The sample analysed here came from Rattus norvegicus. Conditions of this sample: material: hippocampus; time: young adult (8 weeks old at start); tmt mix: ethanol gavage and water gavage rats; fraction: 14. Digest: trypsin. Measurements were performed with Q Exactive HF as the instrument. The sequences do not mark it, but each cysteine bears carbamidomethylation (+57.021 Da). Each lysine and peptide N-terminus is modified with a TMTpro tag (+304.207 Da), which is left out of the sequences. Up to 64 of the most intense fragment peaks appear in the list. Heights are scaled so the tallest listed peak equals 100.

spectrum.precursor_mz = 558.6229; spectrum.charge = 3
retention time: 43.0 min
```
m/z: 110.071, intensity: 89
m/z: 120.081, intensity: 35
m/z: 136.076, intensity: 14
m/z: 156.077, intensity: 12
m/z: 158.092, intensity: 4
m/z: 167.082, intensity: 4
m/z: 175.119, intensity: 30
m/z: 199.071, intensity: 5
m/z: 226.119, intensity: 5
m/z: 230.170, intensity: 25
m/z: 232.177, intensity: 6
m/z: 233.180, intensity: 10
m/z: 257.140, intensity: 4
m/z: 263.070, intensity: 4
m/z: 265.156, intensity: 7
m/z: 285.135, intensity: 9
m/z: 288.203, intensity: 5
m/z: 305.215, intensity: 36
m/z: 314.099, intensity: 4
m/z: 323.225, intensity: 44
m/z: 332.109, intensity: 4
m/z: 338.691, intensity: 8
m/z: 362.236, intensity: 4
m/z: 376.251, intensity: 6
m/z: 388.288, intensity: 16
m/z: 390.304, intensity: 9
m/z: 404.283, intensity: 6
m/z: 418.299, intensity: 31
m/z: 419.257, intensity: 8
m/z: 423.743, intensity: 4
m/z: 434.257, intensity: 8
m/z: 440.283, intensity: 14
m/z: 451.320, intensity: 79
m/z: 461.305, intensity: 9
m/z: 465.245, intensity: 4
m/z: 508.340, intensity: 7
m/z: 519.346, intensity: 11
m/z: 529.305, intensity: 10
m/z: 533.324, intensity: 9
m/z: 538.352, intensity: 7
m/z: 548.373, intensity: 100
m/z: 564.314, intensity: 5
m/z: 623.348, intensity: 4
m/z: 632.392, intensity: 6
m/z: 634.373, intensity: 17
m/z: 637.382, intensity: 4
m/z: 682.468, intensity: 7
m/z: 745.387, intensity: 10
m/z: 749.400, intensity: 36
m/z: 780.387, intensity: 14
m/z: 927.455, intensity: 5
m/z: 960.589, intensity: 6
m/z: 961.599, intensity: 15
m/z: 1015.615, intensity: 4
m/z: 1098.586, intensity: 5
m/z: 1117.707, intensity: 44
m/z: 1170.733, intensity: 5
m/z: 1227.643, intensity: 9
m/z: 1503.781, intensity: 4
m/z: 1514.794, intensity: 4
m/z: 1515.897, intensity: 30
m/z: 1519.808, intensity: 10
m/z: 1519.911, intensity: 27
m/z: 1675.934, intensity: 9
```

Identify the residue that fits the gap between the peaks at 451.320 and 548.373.
Between the peaks lies a gap of 97.053, matching proline (P), for which the residue mass is 97.053.

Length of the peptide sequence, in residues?
9 residues long.

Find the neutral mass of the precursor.
1672.847 Da, where the mass equals 3 times (m/z − 1.00728).

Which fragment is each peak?
305.215 = whole tag; 314.099 = internal TDD-H2O; 332.109 = internal TDD; 390.304 = a1; 418.299 = b1; 451.320 = y1; 519.346 = b2; 548.373 = y2; 634.373 = b3; 749.400 = b4

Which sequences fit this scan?
ITDDM[Oxidation]DDPK (99%)

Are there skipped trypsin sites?
Count: 0.

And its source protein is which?
Protein IMPACT (Impact, Q5GFD9), residues 41 to 49.